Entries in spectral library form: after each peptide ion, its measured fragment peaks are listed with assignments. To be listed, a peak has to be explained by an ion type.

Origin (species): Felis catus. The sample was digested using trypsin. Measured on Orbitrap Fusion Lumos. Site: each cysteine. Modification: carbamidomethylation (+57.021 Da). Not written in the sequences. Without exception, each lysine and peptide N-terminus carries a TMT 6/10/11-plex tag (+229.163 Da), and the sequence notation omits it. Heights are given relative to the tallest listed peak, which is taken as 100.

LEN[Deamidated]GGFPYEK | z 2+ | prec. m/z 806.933
(120.080,9) "imm(F)"
(230.170,100) "intact tag"
(315.259,12) "a1"
(343.254,15) "b1"
(376.276,44) "y1"
(444.302,8) "a2"
(472.297,26) "b2"
(505.318,7) "y2"
(587.325,100) "b3"
(765.435,35) "y4"
(820.441,16) "a6"
(848.437,18) "b6"
(1026.548,75) "y7"
(1141.576,14) "y8"
(1237.584,8) "b9"
(1270.618,8) "y9"
Match probability: 0.99

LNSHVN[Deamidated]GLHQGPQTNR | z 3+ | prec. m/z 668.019
(110.071,97) "imm(H)"
(175.118,21) "y1"
(230.169,45) "intact tag"
(266.124,30) "internal-HQ"
(341.197,45) "b4++"
(448.244,23) "b6++"
(457.296,22) "b2"
(469.233,61) "y8++"
(476.756,35) "b7++"
(516.335,28) "a3"
(544.327,57) "b3"
(592.821,22) "b9-H2O++"
(601.827,29) "b9++"
(611.799,25) "y11++"
(615.319,43) "y5"
(672.341,100) "y6"
(681.387,72) "b4"
(780.453,33) "b5"
(783.370,38) "y7-NH3"
(800.400,74) "y7"
(895.477,24) "b6"
(937.457,39) "y8"
(952.501,43) "b7"
(1107.556,26) "y10"
(1222.581,24) "y11"
Match probability: 0.99